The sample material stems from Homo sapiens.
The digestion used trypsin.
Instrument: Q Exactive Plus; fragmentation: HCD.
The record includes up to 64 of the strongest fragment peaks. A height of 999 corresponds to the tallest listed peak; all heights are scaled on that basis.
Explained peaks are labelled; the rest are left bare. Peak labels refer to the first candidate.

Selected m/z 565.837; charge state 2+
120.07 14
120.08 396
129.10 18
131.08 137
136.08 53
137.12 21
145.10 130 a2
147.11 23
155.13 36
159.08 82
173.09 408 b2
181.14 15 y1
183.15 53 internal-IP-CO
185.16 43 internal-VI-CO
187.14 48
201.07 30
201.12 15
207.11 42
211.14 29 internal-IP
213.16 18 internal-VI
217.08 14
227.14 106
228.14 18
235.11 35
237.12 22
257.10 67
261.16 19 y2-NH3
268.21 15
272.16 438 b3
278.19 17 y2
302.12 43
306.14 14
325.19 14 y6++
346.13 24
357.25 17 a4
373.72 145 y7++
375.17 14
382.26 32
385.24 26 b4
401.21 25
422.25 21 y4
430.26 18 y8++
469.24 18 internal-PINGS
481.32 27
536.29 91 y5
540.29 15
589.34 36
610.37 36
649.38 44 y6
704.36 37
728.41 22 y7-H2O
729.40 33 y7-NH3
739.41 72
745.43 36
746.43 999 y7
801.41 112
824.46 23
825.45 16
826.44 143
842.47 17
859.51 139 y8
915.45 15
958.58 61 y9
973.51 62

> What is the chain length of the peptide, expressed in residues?
It has 11 residues.

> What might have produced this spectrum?
  TAVIPINGSPR(+6), very high

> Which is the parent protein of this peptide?
Retinoblastoma-associated protein (RB1, P06400), residues 241 to 251.